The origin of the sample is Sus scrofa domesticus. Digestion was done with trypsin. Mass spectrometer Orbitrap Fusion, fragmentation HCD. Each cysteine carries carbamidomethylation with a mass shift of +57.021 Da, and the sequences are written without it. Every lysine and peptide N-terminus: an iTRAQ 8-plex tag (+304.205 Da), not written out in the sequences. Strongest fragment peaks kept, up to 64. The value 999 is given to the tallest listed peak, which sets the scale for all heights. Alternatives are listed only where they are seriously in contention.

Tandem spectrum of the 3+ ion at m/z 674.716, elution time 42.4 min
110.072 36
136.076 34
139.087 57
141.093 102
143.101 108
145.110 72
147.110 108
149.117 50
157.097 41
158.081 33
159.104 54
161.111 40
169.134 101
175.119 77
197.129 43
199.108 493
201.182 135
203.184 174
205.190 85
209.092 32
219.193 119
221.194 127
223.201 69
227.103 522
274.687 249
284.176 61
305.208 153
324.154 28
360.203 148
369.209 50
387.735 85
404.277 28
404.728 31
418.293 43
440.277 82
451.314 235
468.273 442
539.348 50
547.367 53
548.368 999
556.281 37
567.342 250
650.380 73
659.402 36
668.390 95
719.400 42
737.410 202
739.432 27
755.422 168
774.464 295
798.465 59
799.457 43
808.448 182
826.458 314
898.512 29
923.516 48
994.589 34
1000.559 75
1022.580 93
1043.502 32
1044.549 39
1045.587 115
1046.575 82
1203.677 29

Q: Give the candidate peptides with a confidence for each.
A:
- YVTSAPVPEPEPK (99%)

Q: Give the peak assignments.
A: 451.314: y1, 548.368: y2, 274.687: y2^2, 774.464: y4, 387.735: y4^2, 1000.559: y6, 468.273: b1, 567.342: b2, 668.390: b3, 755.422: b4, 826.458: b5, 923.516: b6, 1022.580: b7, 659.402: y3-H2O, 719.400: y11-H2O^2, 650.380: b3-H2O, 737.410: b4-H2O, 808.448: b5-H2O, 440.277: a1, 539.348: a2, 798.465: a5, 994.589: a7, 169.134: int(PV-CO), 197.129: int(PV), 199.108: int(PE-CO), 209.092: int(PE-H2O), 227.103: int(PE), 324.154: int(PEP), 136.076: imm(Y)

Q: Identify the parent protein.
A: Ig mu chain C region (A0A8D0WBN2), residues 563 to 575 (not unique: other genes encoding it, 22).

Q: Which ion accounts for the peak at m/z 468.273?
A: At m/z 468.273: b1, corresponding to the first residue (Y), charge 1+.

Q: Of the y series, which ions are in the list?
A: y1, y2, y4 and y6.